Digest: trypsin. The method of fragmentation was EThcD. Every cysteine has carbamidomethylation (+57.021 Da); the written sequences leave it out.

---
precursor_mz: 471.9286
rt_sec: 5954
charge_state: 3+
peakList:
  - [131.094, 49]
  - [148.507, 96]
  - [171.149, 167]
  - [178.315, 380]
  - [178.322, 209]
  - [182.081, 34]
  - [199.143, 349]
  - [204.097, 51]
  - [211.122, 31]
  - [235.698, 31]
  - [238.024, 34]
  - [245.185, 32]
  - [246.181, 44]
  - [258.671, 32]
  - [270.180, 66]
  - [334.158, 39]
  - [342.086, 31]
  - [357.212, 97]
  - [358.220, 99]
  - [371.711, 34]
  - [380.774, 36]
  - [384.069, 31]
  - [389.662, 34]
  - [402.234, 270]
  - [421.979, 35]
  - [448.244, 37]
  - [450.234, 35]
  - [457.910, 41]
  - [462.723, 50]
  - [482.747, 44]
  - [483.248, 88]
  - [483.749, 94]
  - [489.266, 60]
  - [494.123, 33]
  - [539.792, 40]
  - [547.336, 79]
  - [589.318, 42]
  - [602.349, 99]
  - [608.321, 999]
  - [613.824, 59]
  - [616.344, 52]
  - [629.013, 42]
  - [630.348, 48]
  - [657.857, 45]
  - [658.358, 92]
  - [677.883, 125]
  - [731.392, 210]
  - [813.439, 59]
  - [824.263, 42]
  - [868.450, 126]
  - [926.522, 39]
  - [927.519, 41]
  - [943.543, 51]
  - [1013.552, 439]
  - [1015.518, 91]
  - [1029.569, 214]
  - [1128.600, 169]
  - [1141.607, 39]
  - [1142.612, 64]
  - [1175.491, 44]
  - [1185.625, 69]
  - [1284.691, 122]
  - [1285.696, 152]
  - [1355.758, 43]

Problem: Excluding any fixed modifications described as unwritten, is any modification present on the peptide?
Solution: None to report.

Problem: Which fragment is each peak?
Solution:
mz,ion
246.181,y2
1029.569,y9
608.321,y11++
657.857,y12++
131.094,z1
547.336,z5
813.439,z7
926.522,z8
1013.552,z9
199.143,b2
270.180,b3
402.234,c4
489.266,c5
602.349,c6
731.392,c7
868.450,c8
1015.518,c9
1128.600,c10
1185.625,c11
1284.691,c12
171.149,a2
927.519,z8 iso1
1285.696,c12 iso1

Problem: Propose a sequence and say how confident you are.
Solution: VVADSLEHFLGVK
Estimated probability: 99%

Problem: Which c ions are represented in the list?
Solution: c4, c5, c6, c7, c8, c9, c10, c11 and c12.

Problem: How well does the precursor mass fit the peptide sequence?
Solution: Taking 471.9294 as the calculated m/z, the error equals -1.7 ppm.

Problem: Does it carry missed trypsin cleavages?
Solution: Missed cleavages: none.

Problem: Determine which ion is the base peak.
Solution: Identity of m/z 608.321: y11++ - the last 11 residues (ADSLEHFLGVK), charge 2+.